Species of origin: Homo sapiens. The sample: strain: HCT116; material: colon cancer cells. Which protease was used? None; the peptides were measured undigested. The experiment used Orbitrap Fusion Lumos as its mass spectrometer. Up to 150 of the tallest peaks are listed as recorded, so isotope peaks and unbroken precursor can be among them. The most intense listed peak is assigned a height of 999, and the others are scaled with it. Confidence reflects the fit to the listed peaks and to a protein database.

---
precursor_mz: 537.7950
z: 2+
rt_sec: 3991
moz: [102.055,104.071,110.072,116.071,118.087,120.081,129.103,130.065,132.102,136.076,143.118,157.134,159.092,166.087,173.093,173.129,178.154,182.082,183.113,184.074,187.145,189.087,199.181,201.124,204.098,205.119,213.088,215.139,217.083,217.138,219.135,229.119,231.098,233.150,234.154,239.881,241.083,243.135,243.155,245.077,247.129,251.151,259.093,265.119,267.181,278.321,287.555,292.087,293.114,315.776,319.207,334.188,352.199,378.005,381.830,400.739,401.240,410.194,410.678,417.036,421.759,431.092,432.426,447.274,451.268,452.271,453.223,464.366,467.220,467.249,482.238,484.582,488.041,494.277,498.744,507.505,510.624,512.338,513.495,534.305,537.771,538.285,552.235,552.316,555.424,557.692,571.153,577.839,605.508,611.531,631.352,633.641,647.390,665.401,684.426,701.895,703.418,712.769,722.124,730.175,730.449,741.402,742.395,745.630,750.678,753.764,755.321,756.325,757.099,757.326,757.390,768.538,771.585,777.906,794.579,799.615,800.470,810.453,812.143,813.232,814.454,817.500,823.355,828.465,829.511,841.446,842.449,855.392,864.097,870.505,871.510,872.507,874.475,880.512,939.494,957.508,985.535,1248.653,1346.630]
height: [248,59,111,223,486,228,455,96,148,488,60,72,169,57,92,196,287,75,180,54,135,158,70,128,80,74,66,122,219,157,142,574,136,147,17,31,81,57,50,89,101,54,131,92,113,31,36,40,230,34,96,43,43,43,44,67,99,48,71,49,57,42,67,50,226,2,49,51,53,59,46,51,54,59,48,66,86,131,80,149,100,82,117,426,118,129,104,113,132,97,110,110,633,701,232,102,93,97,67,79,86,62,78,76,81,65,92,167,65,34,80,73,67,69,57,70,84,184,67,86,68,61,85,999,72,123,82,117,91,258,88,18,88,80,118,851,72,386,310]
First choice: SLLHTIYEV (99%)
Molecular formula: C50H79N11O15 | Precursor mass error: -0.2 ppm | Share of listed intensity explained: 42% | Backbone bonds with an ion: 7 of 8 | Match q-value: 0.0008 | Neutral mass: 1073.575 Da
Ion assignments:
imm. E 102.055
imm. H 110.072
y1 118.087
imm. Y 136.076
a2 173.129
b2-H2O 183.113
TI-CO internal 187.145
b2 201.124
TI internal 215.139
y2-H2O 229.119
y2 247.129
LH internal 251.151
YE-CO internal 265.119
YE internal 293.114
LHT-H2O internal 334.188
LHT internal 352.199
y3 410.194
b4 451.268
b4 M+1 452.271
y8^2+ 494.277
b5-H2O 534.305
b5 552.316
b6-H2O 647.390
b6 665.401
a7 800.470
b7-H2O 810.453
b7 828.465
y7 874.475
b8-H2O 939.494
b8 957.508